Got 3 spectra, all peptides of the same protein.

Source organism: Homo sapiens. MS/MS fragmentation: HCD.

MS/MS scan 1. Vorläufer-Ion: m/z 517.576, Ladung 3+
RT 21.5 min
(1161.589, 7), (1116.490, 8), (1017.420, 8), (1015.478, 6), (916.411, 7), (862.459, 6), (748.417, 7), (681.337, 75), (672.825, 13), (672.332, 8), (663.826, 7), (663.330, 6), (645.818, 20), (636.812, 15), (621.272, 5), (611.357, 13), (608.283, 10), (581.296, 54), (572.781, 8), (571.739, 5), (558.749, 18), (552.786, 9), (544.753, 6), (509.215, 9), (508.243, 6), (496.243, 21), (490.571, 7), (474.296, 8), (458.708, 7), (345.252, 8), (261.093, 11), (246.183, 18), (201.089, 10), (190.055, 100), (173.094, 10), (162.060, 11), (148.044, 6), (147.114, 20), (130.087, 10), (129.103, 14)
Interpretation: (+42.01)-M(+15.99)AEGGGQNHHEVVK [99%]
Marked peaks: y1 147.114, y2 246.183, y3 345.252, y4 474.296, y5 611.357, y6 748.417, y7 862.459, y10^2+ 552.786, y11 1161.589, y11^2+ 581.296, y12^2+ 645.818, y13^2+ 681.337, b1 190.055, b2 261.093, y1-H2O 129.103, y1-NH3 130.087, y11-NH3^2+ 572.781, y12-H2O^2+ 636.812, y13-H2O^2+ 672.332, y13-NH3^2+ 672.825, a1 162.060, prec-CH4SO^3+ 496.243, int. AE-CO 173.094, int. AE 201.089

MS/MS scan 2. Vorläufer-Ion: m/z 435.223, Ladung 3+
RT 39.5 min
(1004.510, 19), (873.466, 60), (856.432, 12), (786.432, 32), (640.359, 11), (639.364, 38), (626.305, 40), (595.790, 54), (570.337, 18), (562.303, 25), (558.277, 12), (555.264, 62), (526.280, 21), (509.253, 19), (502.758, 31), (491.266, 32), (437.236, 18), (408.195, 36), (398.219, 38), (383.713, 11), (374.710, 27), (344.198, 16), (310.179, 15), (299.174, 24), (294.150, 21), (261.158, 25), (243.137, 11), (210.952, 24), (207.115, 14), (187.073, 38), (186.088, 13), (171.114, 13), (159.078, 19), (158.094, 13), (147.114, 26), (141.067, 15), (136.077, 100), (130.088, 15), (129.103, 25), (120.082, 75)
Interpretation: IGEMSFLQHNK [99%]
Marked peaks: y1 147.114, y2 261.158, y3 398.219, y4 526.280, y5 639.364, y6 786.432, y7 873.466, y7^2+ 437.236, y8 1004.510, y8^2+ 502.758, y10^2+ 595.790, b2 171.114, y1-H2O 129.103, y1-NH3 130.088, y4-NH3 509.253, y7-NH3 856.432, y9-H2O^2+ 558.277, int. GE-CO 159.078, int. GE 187.073, Imm-F 120.082

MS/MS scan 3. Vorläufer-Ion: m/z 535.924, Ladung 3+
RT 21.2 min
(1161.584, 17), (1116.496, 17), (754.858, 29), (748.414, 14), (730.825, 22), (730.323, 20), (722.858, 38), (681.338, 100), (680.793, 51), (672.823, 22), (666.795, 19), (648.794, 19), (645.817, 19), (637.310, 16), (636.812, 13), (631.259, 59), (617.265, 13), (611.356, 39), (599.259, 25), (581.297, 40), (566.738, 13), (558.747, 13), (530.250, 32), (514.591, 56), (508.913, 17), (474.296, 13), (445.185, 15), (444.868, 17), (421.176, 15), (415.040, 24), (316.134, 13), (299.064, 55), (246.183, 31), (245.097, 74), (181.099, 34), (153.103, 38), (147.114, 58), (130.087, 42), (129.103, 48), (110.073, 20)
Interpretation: PM(+15.99)AEGGGQNHHEVVK [99%]
Marked peaks: y1 147.114, y2 246.183, y4 474.296, y5 611.356, y6 748.414, y11 1161.584, y11^2+ 581.297, y12^2+ 645.817, y13^2+ 681.338, y14^2+ 754.858, b2 245.097, b3 316.134, b11^2+ 566.738, b12^2+ 631.259, b13^2+ 680.793, b14^2+ 730.323, y1-H2O 129.103, y1-NH3 130.087, y12-H2O^2+ 636.812, y12-NH3^2+ 637.310, y13-NH3^2+ 672.823, y14-CH4SO^2+ 722.858, b2-CH4SO 181.099, prec-CH4SO^3+ 514.591, prec-NH3^3+ 530.250, Imm-H 110.073, b14^2+ 13C 730.825

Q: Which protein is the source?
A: Vascular endothelial growth factor A, long form (VEGFA, P15692).

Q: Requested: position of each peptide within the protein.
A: PMAEGGGQNHHEVVK (208-222), MAEGGGQNHHEVVK (209-222), IGEMSFLQHNK (297-307).

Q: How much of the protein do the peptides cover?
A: 26 of 395 residues covered (7%).